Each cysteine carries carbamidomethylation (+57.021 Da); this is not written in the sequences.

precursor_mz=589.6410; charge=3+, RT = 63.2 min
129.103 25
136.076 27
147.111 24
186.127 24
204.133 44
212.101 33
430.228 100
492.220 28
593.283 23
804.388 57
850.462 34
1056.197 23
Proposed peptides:
* GHEVSVLAGIPNYPEGK | 0.90
PTMs: none | Molecular formula: C79H123N21O25 | Calculated mass: 1765.8999 Da | Mass error: +0.7 ppm | Intensity explained: 82% | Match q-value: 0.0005 | Source protein: Capsular polysaccharide biosynthesis protein Cps4F (cps4F, A0A0H2UNL7) | Location: 28-44
Peak identities: y4 (430.228); y7 (804.388); y2 (204.133); b4^2+ (212.101); b5-H2O (492.220); Imm-Y (136.076); y1-H2O (129.103); y1 (147.111); y5 (593.283)

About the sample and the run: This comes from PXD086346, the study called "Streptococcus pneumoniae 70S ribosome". The sample was obtained from Streptococcus pneumoniae TIGR4. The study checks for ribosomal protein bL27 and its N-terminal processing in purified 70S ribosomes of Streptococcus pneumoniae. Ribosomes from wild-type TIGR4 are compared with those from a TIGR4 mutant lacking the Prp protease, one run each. Sample conditions: strain: TIGR4; material: purified 70S ribosome; genotype: wild type; extract: in-gel trypsin digest, three gel slices. The protein sample was treated with trypsin for digestion. Acquisition was done on Q Exactive HF.